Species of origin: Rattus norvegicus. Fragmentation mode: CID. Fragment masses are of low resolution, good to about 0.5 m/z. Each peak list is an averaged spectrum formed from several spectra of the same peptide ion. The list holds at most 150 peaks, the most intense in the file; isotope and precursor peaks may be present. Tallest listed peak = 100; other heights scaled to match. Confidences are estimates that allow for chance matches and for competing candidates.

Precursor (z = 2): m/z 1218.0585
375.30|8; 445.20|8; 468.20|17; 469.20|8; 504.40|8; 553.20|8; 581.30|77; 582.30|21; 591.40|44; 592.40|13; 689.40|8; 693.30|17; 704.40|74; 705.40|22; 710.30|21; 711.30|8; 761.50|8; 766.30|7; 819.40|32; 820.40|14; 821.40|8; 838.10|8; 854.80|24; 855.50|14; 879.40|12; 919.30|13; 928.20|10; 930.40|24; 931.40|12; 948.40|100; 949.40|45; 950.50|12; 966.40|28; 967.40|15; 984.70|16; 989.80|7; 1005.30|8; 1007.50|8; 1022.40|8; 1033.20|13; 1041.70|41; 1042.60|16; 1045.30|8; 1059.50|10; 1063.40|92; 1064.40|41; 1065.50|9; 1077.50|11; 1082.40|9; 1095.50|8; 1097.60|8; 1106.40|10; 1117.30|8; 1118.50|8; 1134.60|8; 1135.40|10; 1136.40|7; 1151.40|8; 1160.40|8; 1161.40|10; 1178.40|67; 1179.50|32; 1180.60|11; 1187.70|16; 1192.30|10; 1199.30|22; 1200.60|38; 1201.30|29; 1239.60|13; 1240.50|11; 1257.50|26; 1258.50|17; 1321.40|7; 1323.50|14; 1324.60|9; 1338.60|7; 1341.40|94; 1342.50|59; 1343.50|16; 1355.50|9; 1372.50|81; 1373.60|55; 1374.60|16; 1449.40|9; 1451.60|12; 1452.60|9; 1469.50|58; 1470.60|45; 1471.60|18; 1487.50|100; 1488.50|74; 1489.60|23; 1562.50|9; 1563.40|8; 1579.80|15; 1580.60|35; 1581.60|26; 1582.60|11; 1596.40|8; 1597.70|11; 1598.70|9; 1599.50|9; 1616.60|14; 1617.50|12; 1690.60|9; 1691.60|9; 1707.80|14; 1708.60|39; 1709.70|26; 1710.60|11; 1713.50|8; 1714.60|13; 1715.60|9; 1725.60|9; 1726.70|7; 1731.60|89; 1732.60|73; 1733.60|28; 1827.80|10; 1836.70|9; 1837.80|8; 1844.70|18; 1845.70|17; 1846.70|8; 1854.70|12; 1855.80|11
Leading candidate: Q(pyro)LENLEQQKYDDEDISEDIK (firm)
Theoretical neutral mass: 2434.1024 Da | Intensity explained: 69% | Bonds covered: 15 of 19 | Stretches of unproven order: Q1-E3, D18-K20
Fragment matches: y3 +DIK at 375.30, y4 +E at 504.40, y5 +S at 591.40, y6 +I at 704.40, y7 +D at 819.40, y8 +E at 948.40, y9 +D at 1063.40, y10 +D at 1178.40, y11 +Y at 1341.40, y12 +K at 1469.50, y13 +Q at 1597.70, y14 +Q at 1725.60, y15 +E at 1854.70, y17++ +NL at 1041.70, b4 at 468.20, b5 +L at 581.30, b6 +E at 710.30, b8 +QQ at 966.40, b10 +KY at 1257.50, b11 +D at 1372.50, b12 +D at 1487.50, b13 +E at 1616.60, b14 +D at 1731.60, b15 +I at 1844.70, y8-H2O at 930.40, y9-H2O at 1045.30, y10-H2O at 1160.40, y10-NH3 at 1161.40, y11-H2O at 1323.50, y12-H2O at 1451.60, y15-H2O at 1836.70, b6-NH3 at 693.30, b9-NH3 at 1077.50, b10-H2O at 1239.60, b11-NH3 at 1355.50, b14-NH3 at 1714.60, b15-NH3 at 1827.80, a5 at 553.20, b5 iso1 at 582.30, y5 iso1 at 592.40, y6 iso1 at 705.40, b6 iso1 at 711.30, y8-H2O iso1 at 931.40, y8 iso1 at 949.40, b8 iso1 at 967.40, y9 iso1 at 1064.40, y10 iso1 at 1179.50, b10 iso1 at 1258.50, y11-H2O iso1 at 1324.60, y11 iso1 at 1342.50, b11 iso1 at 1373.60, y12-H2O iso1 at 1452.60, y12 iso1 at 1470.60, b12 iso1 at 1488.50, b13 iso1 at 1617.50, b14-NH3 iso1 at 1715.60, y14 iso1 at 1726.70, b14 iso1 at 1732.60, y15-H2O iso1 at 1837.80, b15 iso1 at 1845.70, y15 iso1 at 1855.80